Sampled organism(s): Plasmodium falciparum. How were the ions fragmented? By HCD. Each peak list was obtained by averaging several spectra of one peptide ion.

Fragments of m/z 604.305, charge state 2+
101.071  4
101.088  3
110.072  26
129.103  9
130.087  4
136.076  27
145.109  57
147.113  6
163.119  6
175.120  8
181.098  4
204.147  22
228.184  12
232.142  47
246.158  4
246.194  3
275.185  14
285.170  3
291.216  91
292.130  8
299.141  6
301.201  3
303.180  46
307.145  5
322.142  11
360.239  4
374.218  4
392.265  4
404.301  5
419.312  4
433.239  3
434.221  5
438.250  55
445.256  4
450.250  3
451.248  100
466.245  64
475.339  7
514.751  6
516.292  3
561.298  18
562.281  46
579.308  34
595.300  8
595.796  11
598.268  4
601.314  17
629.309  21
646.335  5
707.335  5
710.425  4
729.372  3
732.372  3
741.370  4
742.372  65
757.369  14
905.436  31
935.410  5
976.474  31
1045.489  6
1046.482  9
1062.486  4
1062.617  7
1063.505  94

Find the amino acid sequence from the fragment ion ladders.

The precursor sits at m/z 604.305 with charge 2+, so the neutral mass is 1206.595 Da.

y fragments, read from the C-terminus, starting with one water and one proton (19.018):
y1 291.216: +272.198 = K(+144.10)
y 451.248: +160.032 = a gap that may be C + G (this step gives no order)
y 579.308: +128.060 = Q
y 742.372: +163.064 = Y
y 905.436: +163.064 = Y
y 976.474: +71.038 = A
What is left from the last y ion to MH+: 231.13 = S with the terminal +144.10

The b-ion series, read from the N-terminus, with a start of 1.007 (one proton):
b1 232.142: +231.135 = S with the terminal +144.10
b2 303.180: +71.038 = A
b3 466.245: +163.065 = Y
b4 629.309: +163.064 = Y
b5 757.369: +128.060 = Q
Between the last b ion and the whole peptide (MH+ - H2O): 432.22 = an unassigned stretch

Result: [+144.1021]-SAYYQ[160.032]K[+144.1021], incomplete where a mass is shown.

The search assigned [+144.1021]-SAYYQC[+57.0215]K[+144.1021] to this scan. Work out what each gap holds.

C[+57.0215] weighs 160.031, for the gap of 160.032.
Whole peptide: calculated 1206.595 Da, measured 1206.595.

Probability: 99%
What each peak is: y1 (291.22), y2 (451.25), y3 (579.31), y4 (742.37), y5 (905.44), y6 (976.47), b1 (232.14), b2 (303.18), b3 (466.25), b4 (629.31), b5 (757.37), y2-H2O (433.24), y2-NH3 (434.22), y3-H2O (561.30), y3-NH3 (562.28), b2-H2O (285.17), a1 (204.15), a2 (275.19), a3 (438.25), a4 (601.31), a5 (729.37), precursor-H2O^2 (595.30), precursor-NH3^2 (595.80), internal YQ (292.13), immonium Q (101.07), immonium Y (136.08), tag ion (145.11)